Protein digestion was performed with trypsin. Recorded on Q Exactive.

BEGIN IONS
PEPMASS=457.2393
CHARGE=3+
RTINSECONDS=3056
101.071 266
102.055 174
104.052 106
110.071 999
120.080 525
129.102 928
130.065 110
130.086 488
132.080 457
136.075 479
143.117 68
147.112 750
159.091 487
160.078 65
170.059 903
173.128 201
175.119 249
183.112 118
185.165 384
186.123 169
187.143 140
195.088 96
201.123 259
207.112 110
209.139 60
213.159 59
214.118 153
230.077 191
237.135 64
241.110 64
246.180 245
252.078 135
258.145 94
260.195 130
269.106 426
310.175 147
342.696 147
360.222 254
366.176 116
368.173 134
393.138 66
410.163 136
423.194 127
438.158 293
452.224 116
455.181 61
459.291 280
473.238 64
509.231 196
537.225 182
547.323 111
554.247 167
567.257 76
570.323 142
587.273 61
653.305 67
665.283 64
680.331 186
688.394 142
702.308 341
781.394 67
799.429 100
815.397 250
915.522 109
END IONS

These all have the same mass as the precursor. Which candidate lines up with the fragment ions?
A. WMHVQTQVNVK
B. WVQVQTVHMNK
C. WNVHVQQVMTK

Best fit: A
Matched b and y ions stand at 8 for A, 1 for B and 1 for C.

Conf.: 0.99
Peak identities: 110.071 (immonium H); 129.102 (y1-H2O); 147.112 (y1); 130.086 (y1-NH3); 159.091 (immonium W); 459.291 (y4); 101.071 (immonium Q); 360.222 (y3); 246.180 (y2); 554.247 (b4); 570.323 (y5-NH3); 688.394 (y6); 368.173 (internal-MHV); 915.522 (y8); 104.052 (immonium M); 799.429 (y7-NH3); 665.283 (b5-NH3); 455.181 (b3)